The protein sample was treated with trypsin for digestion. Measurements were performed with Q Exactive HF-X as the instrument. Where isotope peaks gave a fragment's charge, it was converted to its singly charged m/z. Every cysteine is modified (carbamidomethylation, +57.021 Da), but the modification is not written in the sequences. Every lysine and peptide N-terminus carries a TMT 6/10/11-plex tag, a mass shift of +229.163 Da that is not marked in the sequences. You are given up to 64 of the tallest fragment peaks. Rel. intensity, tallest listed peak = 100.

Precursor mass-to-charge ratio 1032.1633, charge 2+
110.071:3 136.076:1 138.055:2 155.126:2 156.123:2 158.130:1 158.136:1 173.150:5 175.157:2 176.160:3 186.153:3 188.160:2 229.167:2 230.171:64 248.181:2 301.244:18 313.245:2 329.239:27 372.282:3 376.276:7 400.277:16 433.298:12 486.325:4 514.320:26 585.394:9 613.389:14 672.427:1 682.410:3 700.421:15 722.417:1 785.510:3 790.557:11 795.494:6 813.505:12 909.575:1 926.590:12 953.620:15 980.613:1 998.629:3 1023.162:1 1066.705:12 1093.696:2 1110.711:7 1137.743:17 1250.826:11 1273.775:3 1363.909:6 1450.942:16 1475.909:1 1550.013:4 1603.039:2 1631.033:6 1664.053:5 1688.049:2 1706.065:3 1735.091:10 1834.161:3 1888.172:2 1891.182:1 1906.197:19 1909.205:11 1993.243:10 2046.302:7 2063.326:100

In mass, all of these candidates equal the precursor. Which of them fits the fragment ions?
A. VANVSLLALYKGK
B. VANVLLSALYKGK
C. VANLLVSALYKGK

VANVSLLALYKGK, listed as A. Matching the b and y ions to the spectrum gives 23 for A, 19 for B and 17 for C.

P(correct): 99%
Fragment matches:
ion	m/z
y1 +K	376.276
y2 +G	433.298
y3 +K	790.557
y4 +Y	953.620
y5 +L	1066.705
y6 +A	1137.743
y7 +L	1250.826
y8 +L	1363.909
y9 +S	1450.942
y10 +V	1550.013
y11 +N	1664.053
y12 +A	1735.091
b1 +V	329.239
b2 +A	400.277
b3 +N	514.320
b4 +V	613.389
b5 +S	700.421
b6 +L	813.505
b7 +L	926.590
b9 +AL	1110.711
b10 +Y	1273.775
b11 +K	1631.033
b12 +G	1688.049
b5-H2O	682.410
b6-H2O	795.494
a1	301.244
a2	372.282
a3	486.325
a4	585.394
a5	672.427
a6	785.510
a11	1603.039
precursor-H2O++	1023.162
precursor	2063.326
Y immonium	136.076
intact tag	230.171